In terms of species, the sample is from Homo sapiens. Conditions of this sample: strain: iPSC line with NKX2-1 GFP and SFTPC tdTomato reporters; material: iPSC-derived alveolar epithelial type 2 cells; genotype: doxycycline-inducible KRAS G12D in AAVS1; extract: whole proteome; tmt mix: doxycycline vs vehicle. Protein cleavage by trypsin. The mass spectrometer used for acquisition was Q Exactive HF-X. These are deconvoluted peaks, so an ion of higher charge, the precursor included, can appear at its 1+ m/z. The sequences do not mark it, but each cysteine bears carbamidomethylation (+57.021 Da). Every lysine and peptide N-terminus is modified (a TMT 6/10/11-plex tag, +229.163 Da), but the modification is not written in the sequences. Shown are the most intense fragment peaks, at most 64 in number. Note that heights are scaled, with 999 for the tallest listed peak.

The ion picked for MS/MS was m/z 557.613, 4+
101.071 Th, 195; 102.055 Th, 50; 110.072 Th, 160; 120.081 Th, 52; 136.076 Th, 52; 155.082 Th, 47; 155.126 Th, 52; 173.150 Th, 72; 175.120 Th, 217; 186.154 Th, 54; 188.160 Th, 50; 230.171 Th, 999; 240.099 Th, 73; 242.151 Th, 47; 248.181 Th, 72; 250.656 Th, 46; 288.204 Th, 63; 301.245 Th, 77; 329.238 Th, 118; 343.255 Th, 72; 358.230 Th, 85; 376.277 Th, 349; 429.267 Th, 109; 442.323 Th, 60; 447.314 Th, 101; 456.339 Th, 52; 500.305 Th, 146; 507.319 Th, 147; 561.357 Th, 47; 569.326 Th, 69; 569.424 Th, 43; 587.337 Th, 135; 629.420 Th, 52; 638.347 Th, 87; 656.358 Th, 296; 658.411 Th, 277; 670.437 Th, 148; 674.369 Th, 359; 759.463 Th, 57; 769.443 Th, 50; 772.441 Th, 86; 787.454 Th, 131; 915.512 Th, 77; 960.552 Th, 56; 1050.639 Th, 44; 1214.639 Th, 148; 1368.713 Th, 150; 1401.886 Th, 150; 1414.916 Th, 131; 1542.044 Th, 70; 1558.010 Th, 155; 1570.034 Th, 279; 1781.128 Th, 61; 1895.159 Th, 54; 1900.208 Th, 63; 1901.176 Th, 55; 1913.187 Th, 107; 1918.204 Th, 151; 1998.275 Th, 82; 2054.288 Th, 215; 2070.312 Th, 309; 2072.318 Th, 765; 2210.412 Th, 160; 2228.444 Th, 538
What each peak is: y(1) (376.277), y(2) (447.314), y(3) (561.357), y(4) (658.411), y(8) (1558.010), b(1) (329.238), b(2) (442.323), b(4) (670.437), b(8) (1570.034), b(10) (1781.128), a(1) (301.245), a(8) (1542.044), intact tag (230.171)
Candidates:
1. VLLDKKANPNAK (99%)
Elemental formula: C90[13C]16H183N21[15N]4O25
Matched intensity: 30%
Bonds covered: 7 of 11
Protein match: Ankyrin-3 (ANK3, Q12955)
Location: 385-396
Taxon: Homo sapiens
Residues whose order the peaks leave open: L3-D4, K5-N8